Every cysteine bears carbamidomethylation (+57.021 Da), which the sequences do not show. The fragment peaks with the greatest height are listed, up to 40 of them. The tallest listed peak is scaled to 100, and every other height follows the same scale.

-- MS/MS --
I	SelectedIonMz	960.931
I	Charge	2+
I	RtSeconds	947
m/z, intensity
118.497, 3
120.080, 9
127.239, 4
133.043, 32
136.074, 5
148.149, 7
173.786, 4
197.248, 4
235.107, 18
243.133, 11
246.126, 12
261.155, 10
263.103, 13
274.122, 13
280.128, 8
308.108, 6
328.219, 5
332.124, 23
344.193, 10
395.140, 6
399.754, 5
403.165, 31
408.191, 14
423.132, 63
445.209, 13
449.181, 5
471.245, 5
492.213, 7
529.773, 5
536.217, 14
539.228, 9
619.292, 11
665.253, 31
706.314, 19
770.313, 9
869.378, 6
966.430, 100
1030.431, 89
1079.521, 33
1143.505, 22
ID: DFCLEILPYSGSMM(ox)GGK
Conf.: highly likely
Runners-up: none found
Formula: C83H129N19O27S3
Matched intensity: 83%
Labelled peaks: imm. F = 120.080, imm. C(cam) = 133.043, imm. Y = 136.074, a2 = 235.107, internal LE = 243.133, internal CL-CO = 246.126, y3 = 261.155, b2 = 263.103, internal CL = 274.122, y4-CH4SO = 344.193, a3 = 395.140, internal CLE = 403.165, y4 = 408.191, b3 = 423.132, b4 = 536.217, y5 = 539.228, b5 = 665.253, y8-CH4SO = 706.314, y8 = 770.313, y9-CH4SO = 869.378, y10-CH4SO = 966.430, y10 = 1030.431, y11-CH4SO = 1079.521, y11 = 1143.505

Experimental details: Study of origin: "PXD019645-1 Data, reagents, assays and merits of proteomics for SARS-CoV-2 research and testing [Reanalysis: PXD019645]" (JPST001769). Digested with trypsin. Spectrometer: Orbitrap Fusion Lumos.